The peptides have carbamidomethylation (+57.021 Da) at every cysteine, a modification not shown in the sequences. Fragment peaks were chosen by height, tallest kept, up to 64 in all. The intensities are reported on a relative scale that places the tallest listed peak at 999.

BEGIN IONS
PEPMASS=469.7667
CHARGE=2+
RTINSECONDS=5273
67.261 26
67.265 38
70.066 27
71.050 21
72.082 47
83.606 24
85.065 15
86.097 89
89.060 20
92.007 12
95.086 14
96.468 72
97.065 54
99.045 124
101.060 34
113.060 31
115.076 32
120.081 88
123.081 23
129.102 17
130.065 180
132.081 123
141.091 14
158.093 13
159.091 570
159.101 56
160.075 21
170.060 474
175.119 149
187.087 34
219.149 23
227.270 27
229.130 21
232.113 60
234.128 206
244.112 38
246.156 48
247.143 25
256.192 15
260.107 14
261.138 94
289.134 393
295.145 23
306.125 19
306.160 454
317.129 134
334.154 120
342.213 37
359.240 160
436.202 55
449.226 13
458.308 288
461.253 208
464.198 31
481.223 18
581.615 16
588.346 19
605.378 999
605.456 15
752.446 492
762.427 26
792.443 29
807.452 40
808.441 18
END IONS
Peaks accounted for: 175.119 = y1; 246.156 = y2; 359.240 = y3; 458.308 = y4; 605.378 = y5; 752.446 = y6; 334.154 = b2; 481.223 = b3; 158.093 = y1-17; 229.130 = y2-17; 342.213 = y3-17; 588.346 = y5-17; 306.160 = a2; 461.253 = prec-17(2+); 219.149 = FV-28 internal; 247.143 = FV internal; 295.145 = FF internal; 72.082 = imm. V; 86.097 = imm. L/I; 120.081 = imm. F; 159.091 = imm. W
What it could be:
1. WFFVLAR (99%)
Elemental formula: C49H67N11O8
Precursor mass error: +1.5 ppm
Intensity explained: 59%
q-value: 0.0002
Neutral mass: 937.519 Da
Residues whose order the peaks leave open: none

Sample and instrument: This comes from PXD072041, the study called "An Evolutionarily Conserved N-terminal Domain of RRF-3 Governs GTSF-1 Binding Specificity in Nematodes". Species in the dataset: Caenorhabditis briggsae and Pristionchus pacificus. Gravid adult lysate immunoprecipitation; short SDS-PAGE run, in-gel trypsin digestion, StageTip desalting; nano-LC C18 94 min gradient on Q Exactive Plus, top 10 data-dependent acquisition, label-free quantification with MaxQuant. Sample conditions: material: whole animals (gravid adults); genotype: wild type; treatment: IgG control (rabbit IgG); time: adult; extract: immunoprecipitation. The protease here was trypsin. Instrument: Q Exactive Plus, HCD.